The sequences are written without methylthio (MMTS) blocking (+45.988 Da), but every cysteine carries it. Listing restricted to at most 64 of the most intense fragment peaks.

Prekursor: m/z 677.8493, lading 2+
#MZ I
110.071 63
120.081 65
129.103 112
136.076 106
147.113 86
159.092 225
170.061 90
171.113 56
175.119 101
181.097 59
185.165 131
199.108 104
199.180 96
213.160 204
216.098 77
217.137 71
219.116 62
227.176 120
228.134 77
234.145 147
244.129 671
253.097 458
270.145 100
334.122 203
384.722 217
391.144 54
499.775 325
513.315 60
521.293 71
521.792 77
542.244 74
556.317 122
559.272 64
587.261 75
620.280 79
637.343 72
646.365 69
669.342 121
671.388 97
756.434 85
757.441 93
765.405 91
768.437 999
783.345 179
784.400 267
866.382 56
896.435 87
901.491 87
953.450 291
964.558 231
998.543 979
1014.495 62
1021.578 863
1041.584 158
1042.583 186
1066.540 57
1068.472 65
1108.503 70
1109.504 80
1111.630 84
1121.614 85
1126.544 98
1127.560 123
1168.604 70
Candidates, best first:
1. WM[+15.9949]GPVPPTLNAR (prob. 0.99)
Precursor mass error: -1.7 ppm
Intensity explained: 32%
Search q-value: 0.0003
Protein match: Glutathione S-transferase kappa 1 (Gstk1, P24473)
Measured neutral mass: 1353.684 Da
Peak identities: 768.437: y7; 1021.578: y10; 964.558: y9; 159.092: imm W; 384.722: y7(2+); 334.122: b2; 556.317: y5-H2O; 669.342: precursor-NH3(2+); 175.119: y1; 671.388: y6; 587.261: b5; 559.272: a5; 391.144: b3

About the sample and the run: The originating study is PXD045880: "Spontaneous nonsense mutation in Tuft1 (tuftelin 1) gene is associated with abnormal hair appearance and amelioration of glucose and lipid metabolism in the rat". Organism: Rattus norvegicus. The sample: strain: BXH6 recombinant inbred; material: liver; genotype: wild type. The protein sample was treated with trypsin for digestion. The peptide ions were fragmented by HCD; the mass spectrometer was Orbitrap Exploris 480.